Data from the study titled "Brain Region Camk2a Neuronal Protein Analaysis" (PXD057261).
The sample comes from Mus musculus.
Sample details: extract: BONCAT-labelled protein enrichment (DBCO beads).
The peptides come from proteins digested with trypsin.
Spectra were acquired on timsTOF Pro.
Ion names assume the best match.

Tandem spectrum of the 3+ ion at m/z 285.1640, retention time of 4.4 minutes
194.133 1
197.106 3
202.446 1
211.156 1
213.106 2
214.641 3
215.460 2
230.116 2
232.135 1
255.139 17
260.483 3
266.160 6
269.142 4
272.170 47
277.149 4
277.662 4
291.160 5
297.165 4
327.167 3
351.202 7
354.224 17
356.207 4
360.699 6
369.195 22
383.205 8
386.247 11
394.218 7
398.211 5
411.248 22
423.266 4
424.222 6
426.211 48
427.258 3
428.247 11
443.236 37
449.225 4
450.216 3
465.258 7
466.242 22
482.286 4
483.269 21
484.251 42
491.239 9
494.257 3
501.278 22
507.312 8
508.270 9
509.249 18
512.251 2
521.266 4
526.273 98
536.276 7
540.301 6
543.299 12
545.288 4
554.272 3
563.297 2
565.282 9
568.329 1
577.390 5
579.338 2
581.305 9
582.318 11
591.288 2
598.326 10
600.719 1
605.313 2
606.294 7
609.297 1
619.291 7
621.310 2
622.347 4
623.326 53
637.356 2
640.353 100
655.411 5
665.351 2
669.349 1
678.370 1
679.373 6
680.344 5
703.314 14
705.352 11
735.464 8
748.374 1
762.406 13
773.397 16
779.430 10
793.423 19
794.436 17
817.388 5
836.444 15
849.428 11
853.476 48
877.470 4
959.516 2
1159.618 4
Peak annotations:
272.170,y2+ +PR
214.641,y3++ +R
543.299,y4+ +D
640.353,y5+ +P
426.211,b4+
582.318,b5+ +R
679.373,b6+ +P
411.248,y3-NH3+
526.273,y4-NH3+
622.347,y5-H2O+
623.326,y5-NH3+
779.430,y6-NH3+
197.106,b2-NH3+
565.282,b5-NH3+
853.476,precursor+
466.242,int(PDRP)
Hits:
1) GRPDRPR - 98%
Formula: C34H60N16O10 | Monoisotopic mass: 852.4678 Da | Precursor mass error: +2.7 ppm | Intensity explained: 46% | Bonds covered: 5 of 6 | From protein: Neurofascin (Nfasc, Q810U3) | Position in protein: 626-632